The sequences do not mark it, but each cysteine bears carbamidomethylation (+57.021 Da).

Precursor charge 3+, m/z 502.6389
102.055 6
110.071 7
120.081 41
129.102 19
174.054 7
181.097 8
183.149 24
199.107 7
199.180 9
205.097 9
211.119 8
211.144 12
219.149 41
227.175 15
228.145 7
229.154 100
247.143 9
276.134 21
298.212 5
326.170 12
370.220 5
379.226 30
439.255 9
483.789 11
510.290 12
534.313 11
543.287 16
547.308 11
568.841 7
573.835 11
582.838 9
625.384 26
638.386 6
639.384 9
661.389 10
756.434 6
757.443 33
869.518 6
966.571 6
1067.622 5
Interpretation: RIQTKEPLPTLPL
Probability: 0.90
Not ruled out: RRVQPDRKQLPL (0.10)
Different peptides fit this precursor.
Molecular formula: C69H120N18O19; Calculated mass: 1504.8977 Da; Source protein: Serine protease HTRA2, mitochondrial (HTRA2, O43464); Location: 233-245; Protein's organism: Homo sapiens; Order not shown by the fragments: R1-E6, P7-L8, P9-T10, P12-L13
Peak labels, assuming the first:
229.15  y_2+
211.14  y_2-H2O+
573.84  b_10-H2O++
483.79  b_8++
639.38  b_11++
582.84  b_10++
966.57  b_8+
756.43  b_6+
102.06  immonium E

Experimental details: Biological source: Homo sapiens. Sample details: material: prefrontal cortex, sarkosyl-insoluble filament extract; clinical group: FTLD-TDP type C; extract: sarkosyl-insoluble, chymotrypsin digest; fraction: 1. Digestion protease: chymotrypsin. Spectra from Q Exactive Plus, fragmentation method HCD.